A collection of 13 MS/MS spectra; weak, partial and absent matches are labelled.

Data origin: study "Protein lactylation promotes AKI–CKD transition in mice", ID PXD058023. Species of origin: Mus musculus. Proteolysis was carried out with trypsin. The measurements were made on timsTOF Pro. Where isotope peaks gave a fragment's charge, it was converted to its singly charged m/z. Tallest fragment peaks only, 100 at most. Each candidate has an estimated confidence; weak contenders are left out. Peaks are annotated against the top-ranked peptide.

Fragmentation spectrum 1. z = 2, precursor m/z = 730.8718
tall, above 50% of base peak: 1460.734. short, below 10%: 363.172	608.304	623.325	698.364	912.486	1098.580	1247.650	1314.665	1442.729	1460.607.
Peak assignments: 698.364 y5, 912.486 y6 +K[hydroxyisobutyryl], 1098.580 y7 +W, 623.325 y8^2+ +F, 363.172 b3 +SQF, 1460.734 precursor
Assignment: SQFWK[hydroxyisobutyryl]HEWVK (0.40)

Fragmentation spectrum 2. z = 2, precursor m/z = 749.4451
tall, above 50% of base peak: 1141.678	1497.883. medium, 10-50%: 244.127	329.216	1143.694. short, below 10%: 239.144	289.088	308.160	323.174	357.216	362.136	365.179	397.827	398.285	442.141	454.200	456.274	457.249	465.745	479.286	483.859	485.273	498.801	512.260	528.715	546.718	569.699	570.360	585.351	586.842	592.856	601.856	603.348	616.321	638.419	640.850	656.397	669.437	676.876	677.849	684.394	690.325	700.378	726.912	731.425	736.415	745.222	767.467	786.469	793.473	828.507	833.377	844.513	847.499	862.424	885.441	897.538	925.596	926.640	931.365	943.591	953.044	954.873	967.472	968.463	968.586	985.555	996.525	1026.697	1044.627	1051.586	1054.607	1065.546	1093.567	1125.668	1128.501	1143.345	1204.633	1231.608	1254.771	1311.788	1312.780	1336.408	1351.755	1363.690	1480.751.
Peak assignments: 731.425 y5, 844.513 y6 +L, 943.591 y7 +V, 1044.627 y8 +T, 1141.678 y9 +P, 1254.771 y10 +L, 1311.788 y11 +G, 656.397 y11^2+, 244.127 b3 +SVG, 357.216 b4 +L, 767.467 b8, 585.351 y4-NH3, 329.216 a4, 1497.883 precursor
Assignment: SVGLPTVLEKLQK[hydroxyisobutyryl] (0.50); or SVGLPTVLEK[hydroxyisobutyryl]LQK (0.35)

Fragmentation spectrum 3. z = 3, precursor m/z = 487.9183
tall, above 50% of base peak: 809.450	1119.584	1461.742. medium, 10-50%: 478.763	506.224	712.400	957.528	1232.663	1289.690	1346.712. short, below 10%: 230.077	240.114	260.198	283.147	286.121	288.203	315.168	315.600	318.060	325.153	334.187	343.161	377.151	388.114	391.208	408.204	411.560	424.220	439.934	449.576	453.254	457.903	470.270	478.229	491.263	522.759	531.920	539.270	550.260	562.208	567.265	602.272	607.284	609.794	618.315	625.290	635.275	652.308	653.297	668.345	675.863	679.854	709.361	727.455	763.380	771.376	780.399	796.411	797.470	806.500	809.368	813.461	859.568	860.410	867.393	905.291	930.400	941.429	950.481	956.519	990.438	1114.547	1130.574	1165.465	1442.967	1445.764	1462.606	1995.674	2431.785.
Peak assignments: 260.198 y2 +LK, 712.400 y5 +K[Lactyl]DH, 809.450 y6 +P, 956.519 y7 +F, 478.763 y7^2+, 1119.584 y8 +Y, 1232.663 y9 +L, 411.560 y9^3+, 1289.690 y10 +G, 1346.712 y11 +G, 449.576 y11^3+, 230.077 b3 +N[Deamidated]GG, 343.161 b4 +L, 506.224 b5 +Y, 653.297 b6 +F, 325.153 b4-H2O, 315.168 a4, 478.229 a5, 1461.742 precursor, 424.220 int(LYF), 550.260 int(PK[Lactyl]DH)
Assignment: N[Deamidated]GGLYFPK[Lactyl]DHLK (0.90)

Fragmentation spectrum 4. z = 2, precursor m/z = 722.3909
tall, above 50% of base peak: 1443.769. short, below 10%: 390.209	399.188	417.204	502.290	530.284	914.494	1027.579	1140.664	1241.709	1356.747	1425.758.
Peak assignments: 914.494 y7, 1027.579 y8 +I, 1140.664 y9 +L, 1241.709 y10 +T, 1356.747 y11 +D, 417.204 b4, 530.284 b5 +I, 399.188 b4-H2O, 502.290 a5, 1443.769 precursor
Assignment: SDTLISK[hydroxyisobutyryl]HSELK (0.35)

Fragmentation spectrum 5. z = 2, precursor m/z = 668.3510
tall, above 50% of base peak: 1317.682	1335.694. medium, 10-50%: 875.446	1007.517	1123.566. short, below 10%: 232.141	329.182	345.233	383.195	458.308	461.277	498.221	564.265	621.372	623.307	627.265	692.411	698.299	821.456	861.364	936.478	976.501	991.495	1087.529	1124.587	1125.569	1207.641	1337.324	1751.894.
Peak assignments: 232.141 y2 +GR, 458.308 y4 +LI, 621.372 y5 +Y, 692.411 y6 +A, 821.456 y7 +E, 936.478 y8 +D, 1007.517 y9 +A, 1207.641 y10 +K[Lactyl], 329.182 b2 +QK[Lactyl], 383.195 b3-NH3, 498.221 b4-NH3, 627.265 b5-NH3, 698.299 b6-NH3, 861.364 b7-NH3, 1087.529 b9-NH3, 1335.694 precursor, 461.277 int(AYLI)
Assignment: QK[Lactyl]ADEAYLIGR (0.90)

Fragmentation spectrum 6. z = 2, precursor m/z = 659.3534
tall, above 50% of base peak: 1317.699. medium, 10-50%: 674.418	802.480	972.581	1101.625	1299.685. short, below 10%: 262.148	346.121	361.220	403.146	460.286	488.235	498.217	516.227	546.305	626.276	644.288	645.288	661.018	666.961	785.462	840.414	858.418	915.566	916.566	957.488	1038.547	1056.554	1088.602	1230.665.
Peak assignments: 262.148 y2 +SR, 361.220 y3 +V, 460.286 y4 +V, 674.418 y5 +K[hydroxyisobutyryl], 802.480 y6 +Q, 915.566 y7 +L, 972.581 y8 +G, 1101.625 y9 +E, 1230.665 y10 +E, 346.121 b3 +SEE, 403.146 b4 +G, 516.227 b5 +L, 644.288 b6 +Q, 858.418 b7 +K[hydroxyisobutyryl], 957.488 b8 +V, 1056.554 b9 +V, 498.217 b5-H2O, 626.276 b6-H2O, 840.414 b7-H2O, 1038.547 b9-H2O, 488.235 a5, 1317.699 precursor
Assignment: SEEGLQK[hydroxyisobutyryl]VVSR (0.90)

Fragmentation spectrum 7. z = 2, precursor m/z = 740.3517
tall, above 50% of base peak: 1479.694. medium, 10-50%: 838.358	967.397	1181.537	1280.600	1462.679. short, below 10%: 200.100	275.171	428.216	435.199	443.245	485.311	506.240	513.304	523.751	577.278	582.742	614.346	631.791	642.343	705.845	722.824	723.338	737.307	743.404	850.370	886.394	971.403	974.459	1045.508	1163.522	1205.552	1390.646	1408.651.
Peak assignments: 275.171 y2 +QK, 435.199 y3 +C[Carbamidomethyl], 506.240 y4 +A, 577.278 y5 +A, 737.307 y6 +C[Carbamidomethyl], 838.358 y7 +T, 967.397 y8 +E, 1181.537 y9 +K[hydroxyisobutyryl], 1280.600 y10 +V, 1408.651 y11 +Q, 200.100 b2 +AQ, 513.304 b4 +VK[hydroxyisobutyryl], 642.343 b5 +E, 743.404 b6 +T, 974.459 b8 +C[Carbamidomethyl]A, 1045.508 b9 +A, 1205.552 b10 +C[Carbamidomethyl], 1163.522 y9-H2O, 631.791 y10-H2O^2+, 1390.646 y11-H2O, 886.394 b7-NH3, 485.311 a4, 1479.694 precursor
Assignment: AQVK[hydroxyisobutyryl]ETC[Carbamidomethyl]AAC[Carbamidomethyl]QK (0.90)

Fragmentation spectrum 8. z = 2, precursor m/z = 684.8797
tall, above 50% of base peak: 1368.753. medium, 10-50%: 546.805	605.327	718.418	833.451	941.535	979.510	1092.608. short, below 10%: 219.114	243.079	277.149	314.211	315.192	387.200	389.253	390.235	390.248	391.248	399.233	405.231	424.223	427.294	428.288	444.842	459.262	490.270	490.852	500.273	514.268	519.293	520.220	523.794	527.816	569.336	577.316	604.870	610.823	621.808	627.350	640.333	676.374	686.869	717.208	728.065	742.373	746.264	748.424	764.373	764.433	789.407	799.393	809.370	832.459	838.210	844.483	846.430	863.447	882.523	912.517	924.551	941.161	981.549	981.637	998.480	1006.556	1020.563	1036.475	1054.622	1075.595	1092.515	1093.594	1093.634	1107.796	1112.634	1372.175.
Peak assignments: 389.253 y2 +K[hydroxyisobutyryl]R, 605.327 y4 +SE, 718.418 y5 +L, 832.459 y6 +N, 979.510 y7 +F, 490.270 y7^2+, 1092.608 y8 +L, 546.805 y8^2+, 390.235 b3 +YLL, 764.433 b6 +FNL, 500.273 y3-H2O, 1075.595 y8-NH3, 519.293 b4-H2O, 833.451 b7-H2O, 676.374 precursor-NH3^2+, 1368.753 precursor
Assignment: YLLFNLSEK[hydroxyisobutyryl]R (0.90)

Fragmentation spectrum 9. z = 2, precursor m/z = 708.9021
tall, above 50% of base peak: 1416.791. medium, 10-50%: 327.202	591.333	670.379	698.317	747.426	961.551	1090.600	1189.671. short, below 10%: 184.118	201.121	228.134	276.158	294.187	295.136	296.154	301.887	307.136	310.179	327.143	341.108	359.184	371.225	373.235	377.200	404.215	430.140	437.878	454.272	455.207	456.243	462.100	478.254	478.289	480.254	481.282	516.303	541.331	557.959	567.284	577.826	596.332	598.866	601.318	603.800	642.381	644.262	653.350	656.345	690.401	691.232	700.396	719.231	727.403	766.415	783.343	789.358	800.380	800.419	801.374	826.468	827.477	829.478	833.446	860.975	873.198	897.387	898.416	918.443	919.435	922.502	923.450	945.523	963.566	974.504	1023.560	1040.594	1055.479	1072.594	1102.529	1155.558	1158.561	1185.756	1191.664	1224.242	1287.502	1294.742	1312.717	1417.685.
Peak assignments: 276.158 y2 +EK, 377.200 y3 +T, 478.254 y4 +T, 591.333 y5 +L, 690.401 y6 +V, 747.426 y7 +G, 961.551 y8 +K[hydroxyisobutyryl], 481.282 y8^2+, 1090.600 y9 +E, 1189.671 y10 +V, 228.134 b2 +NL, 327.202 b3 +V, 456.243 b4 +E, 670.379 b5 +K[hydroxyisobutyryl], 727.403 b6 +G, 826.468 b7 +V, 1040.594 b9 +LT, 1072.594 y9-H2O, 310.179 b3-NH3, 653.350 b5-NH3, 1023.560 b9-NH3, 642.381 a5, 700.396 precursor-NH3^2+, 1416.791 precursor
Assignment: NLVEK[hydroxyisobutyryl]GVLTTEK (0.90)

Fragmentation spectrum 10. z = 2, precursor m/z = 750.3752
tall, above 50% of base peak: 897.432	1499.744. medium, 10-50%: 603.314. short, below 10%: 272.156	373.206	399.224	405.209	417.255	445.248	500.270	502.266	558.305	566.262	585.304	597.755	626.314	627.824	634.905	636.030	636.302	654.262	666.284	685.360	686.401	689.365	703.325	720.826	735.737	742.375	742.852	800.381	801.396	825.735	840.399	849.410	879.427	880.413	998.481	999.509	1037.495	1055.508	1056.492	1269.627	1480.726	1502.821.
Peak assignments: 703.325 y6, 800.381 y7 +P, 897.432 y8 +P, 998.481 y9 +T, 1055.508 y10 +G, 1269.627 y11 +K[hydroxyisobutyryl], 445.248 b3 +MVK[hydroxyisobutyryl], 502.266 b4 +G, 603.314 b5 +T, 879.427 y8-H2O, 880.413 y8-NH3, 1037.495 y10-H2O, 626.314 y11-H2O^2+, 585.304 b5-H2O, 417.255 a3, 1499.744 precursor, 373.206 int(K[hydroxyisobutyryl]GT)
Assignment: MVK[hydroxyisobutyryl]GTPPPSDQEK (0.90)

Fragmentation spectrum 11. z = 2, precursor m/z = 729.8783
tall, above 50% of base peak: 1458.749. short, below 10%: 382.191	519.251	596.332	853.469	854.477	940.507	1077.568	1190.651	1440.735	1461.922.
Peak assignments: 853.469 y6, 940.507 y7 +S, 1077.568 y8 +H, 1190.651 y9 +I, 382.191 b3 +MHI, 519.251 b4 +H, 1458.749 precursor, 854.477 y6 isotope
Assignment: MHIHSYTK[hydroxyisobutyryl]VTR (0.35)

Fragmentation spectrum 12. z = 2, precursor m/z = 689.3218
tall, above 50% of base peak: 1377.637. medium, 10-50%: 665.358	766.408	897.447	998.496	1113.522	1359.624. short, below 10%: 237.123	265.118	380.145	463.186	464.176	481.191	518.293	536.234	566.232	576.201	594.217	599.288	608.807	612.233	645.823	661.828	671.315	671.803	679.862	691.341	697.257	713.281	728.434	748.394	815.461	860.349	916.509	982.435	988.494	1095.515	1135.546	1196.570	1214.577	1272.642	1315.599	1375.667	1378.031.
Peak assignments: 518.293 y3 +K[hydroxyisobutyryl]ER, 665.358 y4 +F, 766.408 y5 +T, 897.447 y6 +M, 998.496 y7 +T, 1113.522 y8 +D, 1214.577 y9 +T, 265.118 b2 +YT, 380.145 b3 +D, 481.191 b4 +T, 612.233 b5 +M, 713.281 b6 +T, 860.349 b7 +F, 748.394 y5-H2O, 1095.515 y8-H2O, 1196.570 y9-H2O, 463.186 b4-H2O, 594.217 b5-H2O, 237.123 a2, 1377.637 precursor
Assignment: YTDTMTFK[hydroxyisobutyryl]ER (0.90)

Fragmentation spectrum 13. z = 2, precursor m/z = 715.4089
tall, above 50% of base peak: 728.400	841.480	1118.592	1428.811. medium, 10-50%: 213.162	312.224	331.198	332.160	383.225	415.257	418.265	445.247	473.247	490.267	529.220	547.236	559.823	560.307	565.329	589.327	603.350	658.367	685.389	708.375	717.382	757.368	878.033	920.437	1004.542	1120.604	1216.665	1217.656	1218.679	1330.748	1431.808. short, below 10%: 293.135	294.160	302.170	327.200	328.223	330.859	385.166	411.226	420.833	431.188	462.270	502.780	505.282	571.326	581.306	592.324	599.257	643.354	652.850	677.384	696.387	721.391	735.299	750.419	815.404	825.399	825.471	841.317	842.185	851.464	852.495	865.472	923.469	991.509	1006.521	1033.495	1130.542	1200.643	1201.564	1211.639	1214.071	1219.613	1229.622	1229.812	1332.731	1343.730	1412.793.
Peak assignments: 418.265 y3 +K[hydroxyisobutyryl]GK, 565.329 y4 +F, 728.400 y5 +Y, 841.480 y6 +I, 1004.542 y7 +Y, 502.780 y7^2+, 1118.592 y8 +N, 1217.656 y9 +V, 1330.748 y10 +L, 213.162 b2 +VL, 312.224 b3 +V, 589.327 b5 +NY, 865.472 b7 +IY, 1200.643 y9-NH3, 571.326 b5-H2O, 685.389 b6-NH3, 327.200 int(LVN), 490.267 int(LVNY)
Assignment: VLVNYIYFK[hydroxyisobutyryl]GK (0.70); or VLVNYIYFKGK[hydroxyisobutyryl] (0.20)